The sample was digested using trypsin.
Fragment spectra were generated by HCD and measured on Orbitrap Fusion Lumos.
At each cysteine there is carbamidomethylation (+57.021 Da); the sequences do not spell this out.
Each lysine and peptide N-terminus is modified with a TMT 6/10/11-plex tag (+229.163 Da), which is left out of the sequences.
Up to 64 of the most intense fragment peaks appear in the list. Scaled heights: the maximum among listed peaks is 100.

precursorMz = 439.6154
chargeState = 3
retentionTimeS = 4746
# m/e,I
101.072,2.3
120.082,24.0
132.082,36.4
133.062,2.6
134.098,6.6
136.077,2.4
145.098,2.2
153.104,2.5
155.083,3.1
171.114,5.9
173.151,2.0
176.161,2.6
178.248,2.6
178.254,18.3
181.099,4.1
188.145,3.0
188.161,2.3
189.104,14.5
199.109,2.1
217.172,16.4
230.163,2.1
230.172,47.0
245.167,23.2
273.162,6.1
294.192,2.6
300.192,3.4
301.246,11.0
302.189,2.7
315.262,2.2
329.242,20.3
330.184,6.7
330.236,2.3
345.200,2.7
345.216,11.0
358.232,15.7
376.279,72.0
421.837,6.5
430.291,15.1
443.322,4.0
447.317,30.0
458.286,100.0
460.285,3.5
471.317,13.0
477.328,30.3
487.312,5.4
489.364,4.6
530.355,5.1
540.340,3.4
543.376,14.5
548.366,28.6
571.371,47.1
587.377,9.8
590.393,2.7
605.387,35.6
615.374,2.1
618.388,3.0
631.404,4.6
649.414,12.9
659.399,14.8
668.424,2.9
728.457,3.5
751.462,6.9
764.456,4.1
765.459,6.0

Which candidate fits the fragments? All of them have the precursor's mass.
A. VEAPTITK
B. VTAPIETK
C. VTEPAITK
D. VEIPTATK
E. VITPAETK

Selected: D, VEIPTATK.

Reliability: 99%
What each peak is: 376.279 -> y1, 477.328 -> y2, 548.366 -> y3, 649.414 -> y4, 329.242 -> b1, 458.286 -> b2, 571.371 -> b3, 668.424 -> b4, 230.163 -> y2-H2O²⁺, 530.355 -> y3-H2O, 631.404 -> y4-H2O, 728.457 -> y5-H2O, 751.462 -> b5-H2O, 301.246 -> a1, 430.291 -> a2, 543.376 -> a3, 171.114 -> int(PT-CO), 181.099 -> int(PT-H2O), 199.109 -> int(PT), 230.172 -> intact tag